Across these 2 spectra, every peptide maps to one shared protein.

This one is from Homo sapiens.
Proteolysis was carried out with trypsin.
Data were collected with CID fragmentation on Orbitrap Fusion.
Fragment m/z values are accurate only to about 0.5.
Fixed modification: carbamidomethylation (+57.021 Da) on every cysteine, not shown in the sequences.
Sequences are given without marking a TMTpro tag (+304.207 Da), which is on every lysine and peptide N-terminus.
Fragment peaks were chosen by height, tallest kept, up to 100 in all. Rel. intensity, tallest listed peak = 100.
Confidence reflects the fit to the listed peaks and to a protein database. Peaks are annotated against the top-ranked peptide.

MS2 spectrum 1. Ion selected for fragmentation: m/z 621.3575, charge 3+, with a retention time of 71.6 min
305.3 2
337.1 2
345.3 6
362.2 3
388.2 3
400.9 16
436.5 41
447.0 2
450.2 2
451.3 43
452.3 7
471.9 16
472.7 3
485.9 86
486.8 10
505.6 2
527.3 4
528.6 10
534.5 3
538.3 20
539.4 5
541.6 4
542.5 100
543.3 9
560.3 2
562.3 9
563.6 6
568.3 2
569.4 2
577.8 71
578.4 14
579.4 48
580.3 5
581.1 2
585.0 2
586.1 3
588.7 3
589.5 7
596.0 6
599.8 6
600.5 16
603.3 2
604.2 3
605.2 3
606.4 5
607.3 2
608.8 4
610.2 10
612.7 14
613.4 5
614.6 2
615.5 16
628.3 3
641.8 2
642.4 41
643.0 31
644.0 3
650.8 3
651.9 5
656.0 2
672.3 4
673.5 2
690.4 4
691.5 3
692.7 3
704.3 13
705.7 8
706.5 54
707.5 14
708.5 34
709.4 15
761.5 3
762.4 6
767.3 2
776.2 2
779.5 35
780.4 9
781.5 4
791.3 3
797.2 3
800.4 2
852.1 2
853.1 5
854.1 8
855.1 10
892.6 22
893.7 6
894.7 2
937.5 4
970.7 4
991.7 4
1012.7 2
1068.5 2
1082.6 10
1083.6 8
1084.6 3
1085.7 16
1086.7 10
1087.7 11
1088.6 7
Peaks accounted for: 451.3 [y1], 579.4 [y2], 708.5 [y3], 779.5 [y4], 892.6 [y5], 991.7 [y6], 596.0 [y8(2+)], 672.3 [b3], 800.4 [b4], 400.9 [b4(2+)], 436.5 [b5(2+)], 485.9 [b6(2+)], 542.5 [b7(2+)], 577.8 [b8(2+)], 642.4 [b9(2+)], 706.5 [b10(2+)], 562.3 [y2-NH3], 690.4 [y3-H2O], 615.5 [parent-H2O(3+)], 452.3 [y1+i], 580.3 [y2+i], 673.5 [b3+i], 709.4 [y3+i], 780.4 [y4+i], 893.7 [y5+i]
What it could be:
#1 TEHQAVLAEQK	very strong

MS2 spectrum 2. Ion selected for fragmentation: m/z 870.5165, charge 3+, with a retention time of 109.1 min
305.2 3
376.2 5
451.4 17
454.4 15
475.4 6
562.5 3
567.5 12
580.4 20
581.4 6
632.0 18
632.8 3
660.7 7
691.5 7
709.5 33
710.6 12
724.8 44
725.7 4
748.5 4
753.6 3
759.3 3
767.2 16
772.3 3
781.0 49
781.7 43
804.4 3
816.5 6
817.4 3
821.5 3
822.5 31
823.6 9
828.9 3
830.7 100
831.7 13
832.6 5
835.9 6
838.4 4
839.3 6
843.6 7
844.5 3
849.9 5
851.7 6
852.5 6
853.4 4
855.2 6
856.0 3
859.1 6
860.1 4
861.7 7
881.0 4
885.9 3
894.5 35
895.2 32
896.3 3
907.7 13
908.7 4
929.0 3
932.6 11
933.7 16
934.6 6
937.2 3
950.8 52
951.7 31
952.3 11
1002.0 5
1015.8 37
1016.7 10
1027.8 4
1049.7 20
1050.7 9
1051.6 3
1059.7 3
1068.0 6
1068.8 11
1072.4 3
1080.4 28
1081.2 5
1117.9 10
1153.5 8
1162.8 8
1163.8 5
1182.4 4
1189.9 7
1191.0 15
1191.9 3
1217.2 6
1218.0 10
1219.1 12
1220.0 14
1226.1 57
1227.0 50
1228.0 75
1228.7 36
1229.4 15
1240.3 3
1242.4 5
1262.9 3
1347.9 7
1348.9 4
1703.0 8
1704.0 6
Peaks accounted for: 451.4 [y1], 580.4 [y2], 709.5 [y3], 822.5 [y4], 1049.7 [y6], 1162.8 [y7], 1347.9 [y9], 1703.0 [y12], 1117.9 [y14(2+)], 376.2 [b1], 475.4 [b2], 907.7 [b3], 454.4 [b3(2+)], 567.5 [b5(2+)], 1262.9 [b6], 632.0 [b6(2+)], 660.7 [b7(2+)], 724.8 [b8(2+)], 781.0 [b9(2+)], 830.7 [b10(2+)], 894.5 [b11(2+)], 1015.8 [b13(2+)], 1080.4 [b14(2+)], 562.5 [y2-H2O], 691.5 [y3-H2O], 932.6 [y5-H2O], 933.7 [y5-NH3], 950.8 [b12(2+) or y5], 581.4 [y2+i], 710.6 [y3+i], 823.6 [y4+i], 908.7 [b3+i], 934.6 [y5-NH3+i], 1050.7 [y6+i], 1163.8 [y7+i], 1348.9 [y9+i], 1704.0 [y12+i]
What it could be:
#1 AVKPEEGQLVQLEEK	very strong

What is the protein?
ATP-binding cassette sub-family C member 5 (ABCC5, O15440).

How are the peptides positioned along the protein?
TEHQAVLAEQK (536-546), AVKPEEGQLVQLEEK (822-836).

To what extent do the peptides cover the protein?
Coverage by residue: 26 of 1437 (2%).